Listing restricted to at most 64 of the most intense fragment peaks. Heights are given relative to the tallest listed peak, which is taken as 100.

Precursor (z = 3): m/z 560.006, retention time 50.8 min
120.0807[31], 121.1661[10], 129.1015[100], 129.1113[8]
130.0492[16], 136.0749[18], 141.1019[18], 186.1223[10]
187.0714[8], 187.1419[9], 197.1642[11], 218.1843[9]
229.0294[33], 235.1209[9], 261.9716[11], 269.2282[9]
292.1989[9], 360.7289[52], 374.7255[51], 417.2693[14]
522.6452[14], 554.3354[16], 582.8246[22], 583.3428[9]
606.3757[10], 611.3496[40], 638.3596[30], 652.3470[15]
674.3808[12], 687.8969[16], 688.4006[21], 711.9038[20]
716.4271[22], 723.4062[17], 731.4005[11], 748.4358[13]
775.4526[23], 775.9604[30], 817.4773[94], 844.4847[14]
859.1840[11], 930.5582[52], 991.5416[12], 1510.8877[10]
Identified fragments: {"y6": 716.4271, "y7": 817.4773, "y8": 930.5582, "y10++": 611.3496, "y13++": 775.4526, "b2++": 129.1015, "b6": 748.4358, "b6++": 374.7255, "b10++": 582.8246, "immonium R": 129.1113, "y13++ iso1": 775.9604}
Assignment: KKSIPH(cam)ITSDRLLI, 70%

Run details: organism=Homo sapiens. Experimental condition: material: frontal cortex; clinical group: Alzheimer's disease. The proteins had been digested by Lys-N. The spectra come from Orbitrap Eclipse, and fragmentation was by HCD.